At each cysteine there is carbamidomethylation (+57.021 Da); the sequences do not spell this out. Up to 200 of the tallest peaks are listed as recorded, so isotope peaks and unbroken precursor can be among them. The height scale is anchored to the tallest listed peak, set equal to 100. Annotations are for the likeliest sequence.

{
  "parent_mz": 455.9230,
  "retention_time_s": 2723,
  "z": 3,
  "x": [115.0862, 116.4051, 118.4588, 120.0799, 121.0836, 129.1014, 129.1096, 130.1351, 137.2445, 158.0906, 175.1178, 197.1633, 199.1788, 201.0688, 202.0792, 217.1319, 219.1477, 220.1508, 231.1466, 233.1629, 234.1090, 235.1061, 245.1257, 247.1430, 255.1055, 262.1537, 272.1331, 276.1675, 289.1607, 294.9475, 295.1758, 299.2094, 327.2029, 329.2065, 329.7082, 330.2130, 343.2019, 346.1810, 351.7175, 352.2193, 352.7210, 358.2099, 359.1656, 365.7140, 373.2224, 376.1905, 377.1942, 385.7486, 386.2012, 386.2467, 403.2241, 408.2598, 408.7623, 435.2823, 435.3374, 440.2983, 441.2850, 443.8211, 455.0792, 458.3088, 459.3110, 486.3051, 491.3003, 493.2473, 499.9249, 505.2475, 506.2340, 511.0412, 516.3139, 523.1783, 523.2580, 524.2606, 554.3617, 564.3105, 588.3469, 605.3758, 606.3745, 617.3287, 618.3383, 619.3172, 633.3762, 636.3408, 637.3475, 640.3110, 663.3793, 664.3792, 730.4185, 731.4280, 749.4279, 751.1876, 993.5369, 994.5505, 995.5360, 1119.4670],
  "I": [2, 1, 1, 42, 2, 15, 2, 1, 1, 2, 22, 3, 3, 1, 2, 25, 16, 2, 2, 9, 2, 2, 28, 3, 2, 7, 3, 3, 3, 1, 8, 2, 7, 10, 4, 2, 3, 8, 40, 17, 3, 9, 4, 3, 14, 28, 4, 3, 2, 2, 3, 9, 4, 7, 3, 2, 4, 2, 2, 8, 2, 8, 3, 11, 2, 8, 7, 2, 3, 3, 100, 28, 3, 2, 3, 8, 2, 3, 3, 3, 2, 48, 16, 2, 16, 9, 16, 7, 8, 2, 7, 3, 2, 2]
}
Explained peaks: 523.2580 y4, 636.3408 y5, 120.0799 Imm-F, 376.1905 y3, 524.2606 y4 M+1, 245.1257 b2, 217.1319 a2, 175.1178 y1, 637.3475 y5 M+1, 730.4185 b6, 373.2224 b3, 358.2099 PFI internal, 505.2475 y4-H2O, 749.4279 y6, 486.3051 KPFI internal, 731.4280 b6 M+1, 506.2340 y4-NH3, 993.5369 y8, 377.1942 y3 M+1, 359.1656 y3-NH3, 276.1675 FK internal, 365.7140 b6²⁺, 618.3383 y5-H2O, 619.3172 y5-NH3, 289.1607 y2, 617.3287 b5, 272.1331 y2-NH3, 235.1061 FS internal, 158.0906 y1-NH3, 121.0836 Imm-F M+1, 202.0792 SN internal
Possible sequences:
* PFKPFIIFSNR (0.99)
Mods: none
Chemical formula: C68H100N16O14
Explained intensity: 59%
Bonds covered: 8 of 10
Taxon: Homo sapiens
Order not shown by the fragments: P1-F2, P4-F5

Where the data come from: Organism of origin: Homo sapiens. Fragmentation used: HCD.